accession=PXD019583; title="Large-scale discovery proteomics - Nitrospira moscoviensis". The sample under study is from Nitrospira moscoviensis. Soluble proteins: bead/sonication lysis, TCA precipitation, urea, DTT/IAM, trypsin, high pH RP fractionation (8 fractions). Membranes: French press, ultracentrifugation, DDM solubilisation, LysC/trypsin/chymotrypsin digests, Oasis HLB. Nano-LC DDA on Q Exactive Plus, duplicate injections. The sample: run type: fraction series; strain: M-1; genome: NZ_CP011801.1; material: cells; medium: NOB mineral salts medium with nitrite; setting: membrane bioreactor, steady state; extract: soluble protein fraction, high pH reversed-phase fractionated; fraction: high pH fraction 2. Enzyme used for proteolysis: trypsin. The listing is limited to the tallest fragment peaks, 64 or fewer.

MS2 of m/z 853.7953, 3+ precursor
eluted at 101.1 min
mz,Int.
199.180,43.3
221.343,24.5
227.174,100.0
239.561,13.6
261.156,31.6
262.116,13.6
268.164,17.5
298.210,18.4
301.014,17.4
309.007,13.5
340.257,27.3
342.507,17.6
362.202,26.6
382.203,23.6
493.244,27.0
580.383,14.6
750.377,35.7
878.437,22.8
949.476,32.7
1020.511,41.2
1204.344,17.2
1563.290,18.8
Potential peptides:
#1 LLLIASENFASPAVLAAQGSLMTNK	90%
Molecular formula: C114H191N29O35S
Mass error: -5.4 ppm
Cleavages seen: 9 of 24
Protein match: Serine hydroxymethyltransferase (glyA, A0A0K2G6K8)
Position in protein: 33-57
Species: Nitrospira moscoviensis
Order not shown by the fragments: I4-L15, G19-L21, N24-K25
Peaks accounted for:
- a2, 199.180
- b2, 227.174
- y2, 261.156
- int(NF), 262.116
- int(PAV), 268.164
- int(LIA), 298.210
- b3, 340.257
- y3, 362.202
- y4, 493.244
- y7, 750.377
- y8, 878.437
- y9, 949.476
- y10, 1020.511